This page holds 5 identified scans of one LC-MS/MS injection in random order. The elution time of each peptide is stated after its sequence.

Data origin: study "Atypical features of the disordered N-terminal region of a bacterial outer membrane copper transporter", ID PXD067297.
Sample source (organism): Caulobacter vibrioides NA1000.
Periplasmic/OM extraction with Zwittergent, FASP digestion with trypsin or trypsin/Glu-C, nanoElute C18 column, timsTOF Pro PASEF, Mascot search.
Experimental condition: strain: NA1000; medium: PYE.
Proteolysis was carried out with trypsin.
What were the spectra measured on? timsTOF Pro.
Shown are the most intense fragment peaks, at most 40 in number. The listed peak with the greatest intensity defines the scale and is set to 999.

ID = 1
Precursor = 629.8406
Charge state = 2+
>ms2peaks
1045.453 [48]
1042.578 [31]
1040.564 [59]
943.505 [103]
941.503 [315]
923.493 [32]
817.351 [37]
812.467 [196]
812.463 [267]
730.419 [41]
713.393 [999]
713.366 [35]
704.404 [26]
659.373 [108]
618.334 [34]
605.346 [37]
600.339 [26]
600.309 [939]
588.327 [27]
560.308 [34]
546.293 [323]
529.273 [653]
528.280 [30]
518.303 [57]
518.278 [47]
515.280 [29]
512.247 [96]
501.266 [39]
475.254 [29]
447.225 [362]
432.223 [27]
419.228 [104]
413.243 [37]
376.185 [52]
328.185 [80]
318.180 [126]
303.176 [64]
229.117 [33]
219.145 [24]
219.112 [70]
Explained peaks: 713.393: y6, 600.309: y5, 529.273: y4, 447.225: b4, 546.293: b5, 941.503: y8, 812.463: y7, 318.180: b3, 659.373: b6, 419.228: a4, 512.247: y4-NH3, 328.185: VEV internal, 219.112: b2, 303.176: y2, 1040.564: y9, 376.185: FVE internal, 730.419: b7, 229.117: VE internal, 923.493: y8-H2O, 528.280: b5-H2O, 475.254: FVEV internal, 432.223: y3
First choice: AFVEVIAPEQR (high, 99%)
RT (min): 34.4

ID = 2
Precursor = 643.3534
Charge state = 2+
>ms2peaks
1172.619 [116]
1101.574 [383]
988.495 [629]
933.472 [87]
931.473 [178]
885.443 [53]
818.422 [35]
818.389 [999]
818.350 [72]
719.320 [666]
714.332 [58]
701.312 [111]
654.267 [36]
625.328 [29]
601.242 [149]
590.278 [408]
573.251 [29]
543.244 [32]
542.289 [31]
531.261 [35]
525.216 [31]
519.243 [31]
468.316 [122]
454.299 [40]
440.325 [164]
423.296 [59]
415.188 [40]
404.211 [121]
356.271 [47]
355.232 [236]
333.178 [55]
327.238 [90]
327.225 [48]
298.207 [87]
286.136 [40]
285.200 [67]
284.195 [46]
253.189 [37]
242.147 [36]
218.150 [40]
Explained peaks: 818.389: y8, 719.320: y7, 988.495: y10, 590.278: y6, 1101.574: y11, 355.232: b4, 931.473: y9, 440.325: a5, 468.316: b5, 404.211: y4, 1172.619: y12, 701.312: y7-H2O, 327.238: a4, 298.207: b3, 333.178: y3, 284.195: LGI internal, 218.150: y2, 542.289: y11-H2O++, 519.243: y5, 573.251: y6-NH3
First choice: IALGIVEADADAK (high, 99%)
RT (min): 36.2

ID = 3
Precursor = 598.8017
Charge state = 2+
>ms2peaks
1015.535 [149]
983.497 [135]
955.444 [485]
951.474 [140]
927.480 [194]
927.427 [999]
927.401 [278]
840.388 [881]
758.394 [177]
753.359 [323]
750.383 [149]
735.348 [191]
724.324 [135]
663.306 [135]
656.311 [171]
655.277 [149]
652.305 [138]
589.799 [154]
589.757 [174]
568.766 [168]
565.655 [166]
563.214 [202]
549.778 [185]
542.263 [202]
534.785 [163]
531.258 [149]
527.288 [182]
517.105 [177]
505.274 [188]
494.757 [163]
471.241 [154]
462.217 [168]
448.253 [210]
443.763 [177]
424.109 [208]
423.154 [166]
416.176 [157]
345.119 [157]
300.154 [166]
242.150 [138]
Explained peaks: 927.427: y9, 840.388: y8, 753.359: y7, 448.253: y4, 735.348: y7-H2O, 505.274: y5, 527.288: b6-H2O, 423.154: SSTM[Oxidation] internal, 589.799: parent-H2O++, 652.305: y6
First choice: VGLSSTM[Oxidation]GPGFK (high, 99%)
RT (min): 28.0

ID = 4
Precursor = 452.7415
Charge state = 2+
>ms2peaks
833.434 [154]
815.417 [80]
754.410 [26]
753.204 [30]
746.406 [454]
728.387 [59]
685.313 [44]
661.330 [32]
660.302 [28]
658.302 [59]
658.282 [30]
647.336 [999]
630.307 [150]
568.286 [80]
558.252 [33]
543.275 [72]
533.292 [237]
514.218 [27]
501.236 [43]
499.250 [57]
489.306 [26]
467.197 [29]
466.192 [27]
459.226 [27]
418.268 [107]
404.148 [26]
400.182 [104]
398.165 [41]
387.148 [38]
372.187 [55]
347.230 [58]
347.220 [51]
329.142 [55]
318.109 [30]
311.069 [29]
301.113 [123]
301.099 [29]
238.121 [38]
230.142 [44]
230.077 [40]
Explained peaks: 647.336: y6, 746.406: y7, 533.292: y5, 833.434: y8, 630.307: y6-NH3, 301.113: NDA internal, 418.268: y4, 400.182: VNDA internal, 815.417: y8-H2O, 728.387: y7-H2O, 347.230: y3, 372.187: b4, 230.077: ND internal, 558.252: b6
First choice: ASVNDAVTK (high, 99%)
RT (min): 11.7

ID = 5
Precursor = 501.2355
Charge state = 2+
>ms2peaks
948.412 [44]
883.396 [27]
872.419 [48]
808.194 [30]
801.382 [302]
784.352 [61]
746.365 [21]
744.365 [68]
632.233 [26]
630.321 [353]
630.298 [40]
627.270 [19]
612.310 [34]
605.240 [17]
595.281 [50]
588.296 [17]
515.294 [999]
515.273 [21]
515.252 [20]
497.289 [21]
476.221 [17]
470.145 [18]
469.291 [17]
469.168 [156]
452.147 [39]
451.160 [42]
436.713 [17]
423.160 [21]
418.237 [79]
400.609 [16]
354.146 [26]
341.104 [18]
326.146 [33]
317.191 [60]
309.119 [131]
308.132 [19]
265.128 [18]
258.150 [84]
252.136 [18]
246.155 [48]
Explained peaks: 515.294: y5, 630.321: y6, 801.382: y8, 469.168: b5-H2O, 258.150: y5++, 418.237: y4, 744.365: y7, 784.352: y8-NH3, 317.191: y3, 246.155: y2, 872.419: y9, 612.310: y6-H2O, 497.289: y5-H2O, 470.145: b5-NH3, 436.713: y9++
First choice: EAGNDPTAAR (high, 99%)
RT (min): 8.4